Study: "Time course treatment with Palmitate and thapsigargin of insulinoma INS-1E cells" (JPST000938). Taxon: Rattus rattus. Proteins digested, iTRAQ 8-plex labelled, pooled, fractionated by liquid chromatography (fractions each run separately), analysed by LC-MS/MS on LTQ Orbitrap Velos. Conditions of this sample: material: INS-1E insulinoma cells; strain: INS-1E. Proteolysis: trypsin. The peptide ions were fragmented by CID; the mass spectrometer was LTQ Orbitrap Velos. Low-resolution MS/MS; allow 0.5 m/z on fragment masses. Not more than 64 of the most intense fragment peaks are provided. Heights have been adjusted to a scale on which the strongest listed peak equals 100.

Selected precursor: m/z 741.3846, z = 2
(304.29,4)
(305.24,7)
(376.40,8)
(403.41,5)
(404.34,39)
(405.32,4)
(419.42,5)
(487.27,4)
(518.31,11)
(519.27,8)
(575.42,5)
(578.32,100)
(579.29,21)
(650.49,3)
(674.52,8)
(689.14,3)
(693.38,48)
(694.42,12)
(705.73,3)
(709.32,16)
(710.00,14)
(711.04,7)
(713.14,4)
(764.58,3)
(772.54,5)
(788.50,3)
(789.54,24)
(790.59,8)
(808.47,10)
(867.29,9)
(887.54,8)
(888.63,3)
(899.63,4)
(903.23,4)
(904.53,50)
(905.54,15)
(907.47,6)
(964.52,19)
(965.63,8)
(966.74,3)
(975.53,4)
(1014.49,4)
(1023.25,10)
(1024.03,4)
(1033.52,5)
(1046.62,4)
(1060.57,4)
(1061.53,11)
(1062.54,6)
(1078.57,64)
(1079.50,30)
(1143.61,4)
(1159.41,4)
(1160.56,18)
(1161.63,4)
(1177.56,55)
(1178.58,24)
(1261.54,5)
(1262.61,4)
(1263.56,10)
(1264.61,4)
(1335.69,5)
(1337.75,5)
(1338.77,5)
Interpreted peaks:
y5: 578.32
y6 +D: 693.38
y7 +D: 808.47
y8 +V: 907.47
y9 +G: 964.52
y10 +N: 1078.57
b1 +[iTRAQ8plex]-V: 404.34
b2 +N: 518.31
b3 +G: 575.42
b4 +V: 674.52
b5 +D: 789.54
b6 +D: 904.53
b7 +A: 975.53
b8 +A: 1046.62
b9 +N: 1160.56
y2-H2O: 304.29
y2-NH3: 305.24
y10-H2O: 1060.57
y10-NH3: 1061.53
b5-NH3: 772.54
b6-NH3: 887.54
b9-NH3: 1143.61
a1: 376.40
b1 13C: 405.32
y5 13C: 579.29
y6 13C: 694.42
b5 13C: 790.59
b6-NH3 13C: 888.63
b6 13C: 905.54
y9 13C: 965.63
y10-NH3 13C: 1062.54
y10 13C: 1079.50
b9 13C: 1161.63
Suggested sequence: [iTRAQ8plex]-VNGVDDAANFR
ID confidence: 99%
Modifications: an iTRAQ 8-plex tag on the N-terminus
Elemental formula: C56[13C]7H100N19[15N]O21
Calculated mass: 1480.7577 Da
Backbone bonds with an ion: 9 of 10
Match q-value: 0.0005
Protein: Unconventional myosin-Ib (Myo1b, Q05096)
Position in protein: 242-252
Measured neutral mass: 1480.755 Da